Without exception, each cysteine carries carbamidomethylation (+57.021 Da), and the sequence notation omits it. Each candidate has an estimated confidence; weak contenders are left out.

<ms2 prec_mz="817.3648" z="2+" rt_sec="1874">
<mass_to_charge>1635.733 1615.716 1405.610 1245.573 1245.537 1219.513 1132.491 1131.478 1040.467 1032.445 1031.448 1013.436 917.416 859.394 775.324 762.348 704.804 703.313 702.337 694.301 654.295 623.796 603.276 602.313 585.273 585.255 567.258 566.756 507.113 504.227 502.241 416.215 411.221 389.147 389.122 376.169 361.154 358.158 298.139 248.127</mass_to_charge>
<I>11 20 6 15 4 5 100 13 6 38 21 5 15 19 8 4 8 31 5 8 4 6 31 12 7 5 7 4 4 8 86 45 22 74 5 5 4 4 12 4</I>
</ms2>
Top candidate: DICITN(deam)GPCVSPDGK (more likely than not, 70%)
Precursor neutral mass: 1632.715 Da
Labelled peaks:
ion	m/z
y11	1132.491
b4	502.241
b3	389.147
y4	416.215
y13(2+)	703.313
b5	603.276
y10	1031.448
y8	859.394
y12	1245.573
b10	1131.478
y6	602.313
y13-18(2+)	694.301
b7	775.324
b5-18	585.273
y13	1405.610
y10-18	1013.436
y11(2+)	566.756
y7	762.348
a3	361.154

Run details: Organism: Caulobacter vibrioides NA1000. Conditions of this sample: strain: NA1000; medium: PYE. Enzyme: trypsin. Measurements were performed with timsTOF Pro as the instrument.